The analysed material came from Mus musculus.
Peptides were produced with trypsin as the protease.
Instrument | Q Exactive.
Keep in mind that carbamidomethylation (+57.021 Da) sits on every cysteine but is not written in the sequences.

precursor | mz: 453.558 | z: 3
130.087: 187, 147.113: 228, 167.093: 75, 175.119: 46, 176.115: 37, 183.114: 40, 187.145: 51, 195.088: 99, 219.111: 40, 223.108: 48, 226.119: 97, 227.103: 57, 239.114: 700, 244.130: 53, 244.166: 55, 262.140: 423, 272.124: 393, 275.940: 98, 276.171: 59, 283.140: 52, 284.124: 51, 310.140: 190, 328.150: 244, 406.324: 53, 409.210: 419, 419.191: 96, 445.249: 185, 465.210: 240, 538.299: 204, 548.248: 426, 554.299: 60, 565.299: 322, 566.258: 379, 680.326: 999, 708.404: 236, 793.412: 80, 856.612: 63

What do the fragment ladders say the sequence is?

Precursor neutral mass is 1357.652 Da (m/z 453.558, charge state 3+).

Reading the y ions from the C-terminus, with water plus a proton (19.018) as the start:
y1 147.113: +128.095 = K
y2 262.140: +115.027 = D
y3 409.210: +147.070 = F
y(n) 565.299: +156.089 = possibly R, or G + V (order not shown)
y(n) 680.326: +115.027 = D
y(n) 793.412: +113.086 = L/I
Last y -> MH+ (whole peptide): 565.25 = an unassigned stretch

The b ions, taken from the N-terminus, build up from a proton (1.007):
b2 239.114: +238.107 = possibly H + T (order not shown)
b4 465.210: +226.096 = possibly E + P (order not shown)
b5 566.258: +101.048 = T

Combined: <238.107><226.096>TLD<156.089>FDK. These steps give only the mass of each gap. Any L could be I.

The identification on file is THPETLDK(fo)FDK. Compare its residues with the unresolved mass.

238.107 Da is TH, whose residues add up to 238.107.
226.096 Da is PE, whose residues add up to 226.095.
156.089 Da is K(fo), whose residues add up to 156.090.
The peptide's calculated mass is 1357.651 Da.

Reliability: 90%
Peak identities:
y1-NH3 130.087
y1 147.113
internal-PE 227.103
b2 239.114
y2-H2O 244.130
y2 262.140
internal-DK(fo) 272.124
internal-PET-H2O 310.140
internal-PET 328.150
y3 409.210
internal-DK(fo)F 419.191
b4 465.210
b5-H2O 548.248
y4 565.299
b5 566.258
y5 680.326
y6 793.412